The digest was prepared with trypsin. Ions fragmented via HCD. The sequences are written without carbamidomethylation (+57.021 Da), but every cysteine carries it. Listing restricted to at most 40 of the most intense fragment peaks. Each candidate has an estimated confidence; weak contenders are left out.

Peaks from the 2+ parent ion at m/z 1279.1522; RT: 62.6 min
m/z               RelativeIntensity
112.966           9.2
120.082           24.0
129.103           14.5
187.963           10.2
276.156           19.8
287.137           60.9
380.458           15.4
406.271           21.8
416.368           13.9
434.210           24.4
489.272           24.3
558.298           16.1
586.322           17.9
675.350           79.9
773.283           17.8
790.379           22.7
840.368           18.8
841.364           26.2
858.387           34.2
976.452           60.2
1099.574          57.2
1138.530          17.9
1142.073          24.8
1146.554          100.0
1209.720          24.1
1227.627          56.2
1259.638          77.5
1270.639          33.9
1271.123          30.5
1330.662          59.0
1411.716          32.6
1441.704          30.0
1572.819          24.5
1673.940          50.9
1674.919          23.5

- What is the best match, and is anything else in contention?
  {"SAQFFNYKIQALGLGEDWNVEK": "99%"}

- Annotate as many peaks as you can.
  276.156 (y(2) +EK), 489.272 (y(4) +NV), 675.350 (y(5) +W), 790.379 (y(6) +D), 976.452 (y(8) +GE), 1146.554 (y(10) +GL), 1259.638 (y(11) +L), 1330.662 (y(12) +A), 287.137 (b(3) +SAQ), 434.210 (b(4) +F), 858.387 (b(7) +FNY), 1099.574 (b(9) +KI), 1227.627 (b(10) +Q), 129.103 (y(1)-H2O), 1441.704 (y(13)-NH3), 840.368 (b(7)-H2O), 841.364 (b(7)-NH3), 1270.639 (precursor-NH3 2+), 120.082 (immonium F)

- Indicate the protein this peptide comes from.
  Procollagen-lysine,2-oxoglutarate 5-dioxygenase 1 (PLOD1, Q02809), residues 47 to 68.

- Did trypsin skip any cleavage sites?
  1 missed, following K8.